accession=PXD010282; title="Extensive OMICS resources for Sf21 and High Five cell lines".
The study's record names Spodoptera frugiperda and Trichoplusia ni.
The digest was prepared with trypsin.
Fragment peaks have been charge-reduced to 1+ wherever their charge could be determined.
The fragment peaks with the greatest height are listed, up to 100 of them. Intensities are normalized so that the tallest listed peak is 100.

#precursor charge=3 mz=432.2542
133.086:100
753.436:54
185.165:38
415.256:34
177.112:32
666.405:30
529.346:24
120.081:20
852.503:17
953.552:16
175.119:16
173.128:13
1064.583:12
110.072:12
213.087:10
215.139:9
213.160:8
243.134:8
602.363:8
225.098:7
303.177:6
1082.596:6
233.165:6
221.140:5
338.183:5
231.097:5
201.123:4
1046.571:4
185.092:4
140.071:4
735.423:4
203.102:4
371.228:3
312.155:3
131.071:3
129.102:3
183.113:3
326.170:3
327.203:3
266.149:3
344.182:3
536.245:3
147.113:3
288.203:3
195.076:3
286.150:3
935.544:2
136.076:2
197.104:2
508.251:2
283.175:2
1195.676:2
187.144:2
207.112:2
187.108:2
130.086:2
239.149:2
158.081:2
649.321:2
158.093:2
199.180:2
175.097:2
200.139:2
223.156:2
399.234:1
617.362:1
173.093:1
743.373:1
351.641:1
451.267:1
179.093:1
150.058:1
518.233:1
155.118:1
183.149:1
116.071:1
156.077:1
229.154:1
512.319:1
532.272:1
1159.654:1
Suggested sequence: VLETVSHLLQR
Estimated confidence: 0.99
Mass error: +0.2 ppm
Share of listed intensity explained: 53%
Source protein: ER membrane protein complex subunit 8/9 homolog (LOC118272549, A0A2H1VL28)
Position in protein: 161-171
Organism: Spodoptera frugiperda
Cleavage: one end was not made by the enzyme
Order not fixed by the main ion series: none
Interpreted peaks: {"110.072": "immonium H", "158.093": "y1-NH3", "173.128": "int. TV-CO", "175.119": "y1", "183.113": "int. TV-H2O", "185.165": "a2", "187.108": "int. VS", "197.104": "int. SH-CO", "201.123": "int. TV", "203.102": "int. ET-CO", "213.087": "int. ET-H2O", "213.160": "b2", "215.139": "int. LE-CO", "225.098": "int. SH", "231.097": "int. ET", "243.134": "int. LE", "286.150": "y2-NH3", "303.177": "y2", "326.170": "int. LET-H2O", "338.183": "int. SHL", "344.182": "int. LET", "399.234": "y3-NH3", "451.267": "int. SHLL", "512.319": "y4-NH3", "529.346": "y4", "666.405": "y5", "735.423": "y6-H2O", "753.436": "y6", "852.503": "y7", "935.544": "y8-H2O", "953.552": "y8", "1064.583": "y9-H2O", "1082.596": "y9", "1195.676": "y10"}